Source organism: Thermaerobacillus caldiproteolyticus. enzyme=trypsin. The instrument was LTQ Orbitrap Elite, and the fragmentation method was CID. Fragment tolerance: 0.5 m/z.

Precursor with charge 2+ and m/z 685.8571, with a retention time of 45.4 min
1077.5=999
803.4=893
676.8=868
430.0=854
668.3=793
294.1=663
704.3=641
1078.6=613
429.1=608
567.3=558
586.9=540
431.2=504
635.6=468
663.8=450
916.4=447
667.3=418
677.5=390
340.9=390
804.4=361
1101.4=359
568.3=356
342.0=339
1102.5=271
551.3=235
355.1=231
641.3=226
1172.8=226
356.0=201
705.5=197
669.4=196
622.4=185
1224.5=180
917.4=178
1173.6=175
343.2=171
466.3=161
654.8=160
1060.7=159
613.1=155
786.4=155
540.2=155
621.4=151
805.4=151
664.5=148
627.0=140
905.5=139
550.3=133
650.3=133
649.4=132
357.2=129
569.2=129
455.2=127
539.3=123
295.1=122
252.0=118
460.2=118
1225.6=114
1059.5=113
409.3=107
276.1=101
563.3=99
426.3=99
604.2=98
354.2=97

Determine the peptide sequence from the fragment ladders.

The precursor ion (m/z 685.8571, charge 2+) has a neutral mass of 1369.700 Da.

The y ions, taken from the C-terminus, build up from water plus a proton (19.018):
y2 294.1: +275.1 = possibly C(+57.02) + D, or F + K/Q, or K/Q + M(+15.99) (order not shown)
y3 409.3: +115.2 = D
y5 567.3: +158.0 = possibly A + S, or G + T (order not shown)
y6 704.3: +137.0 = H
y7 803.4: +99.1 = V
y8 916.4: +113.0 = L/I
y10 1101.4: +185.0 = possibly A + N, or G + K/Q (order not shown)
How far from the last y ion to MH+? 269.3 = possibly L/I + R (order not shown)

We read the b series from the N-terminus, starting from a proton (1.007):
b(n) 455.2: +454.2 = an unresolved gap
b(n) 667.3: +212.1 = possibly D + P, or L/I + V (order not shown)
b(n) 905.5: +238.2 = possibly H + T (order not shown)
b(n) 1077.5: +172.0 = possibly A + T, or D + G (order not shown)
b(n) 1224.5: +147.0 = F
Whole peptide (MH+, less water) minus the last b ion: 128.2 = K/Q

Across the two ladders, b 905.5 to the complement of y 567.3: 101.1 = T
Across the two ladders, b 905.5 to the complement of y 409.3: 56.9 = G

So far the sequence reads (269.3 Da)(185.0 Da)LVHTGDF(K/Q), with masses in place of the unread parts. L is written for L/I.

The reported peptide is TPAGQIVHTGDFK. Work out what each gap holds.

269.3 Da is TPA, whose residues add up to 269.138.
185.0 Da is GQ, whose residues add up to 185.080.
Whole peptide: calculated 1369.699 Da, measured 1369.700.

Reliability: 0.99
Annotated peaks: 294.1 (y2 +FK); 409.3 (y3 +D); 567.3 (y5 +TG); 704.3 (y6 +H); 803.4 (y7 +V); 916.4 (y8 +I); 1101.4 (y10 +GQ); 586.9 (y11^2 +A); 635.6 (y12^2 +P); 455.2 (b5); 667.3 (b7 +IV); 905.5 (b9 +HT); 1077.5 (b11 +GD); 539.3 (b11^2); 1224.5 (b12 +F); 276.1 (y2-H2O); 252.0 (b3-H2O); 649.4 (b7-H2O); 650.3 (b7-NH3); 786.4 (b8-H2O); 1059.5 (b11-H2O); 540.2 (a6); 551.3 (b6-NH3 or y10^2); 676.8 (precursor-H2O^2); 705.5 (y6 13C); 917.4 (y8 13C); 1078.6 (b11 13C); 1102.5 (y10 13C); 1225.6 (b12 13C)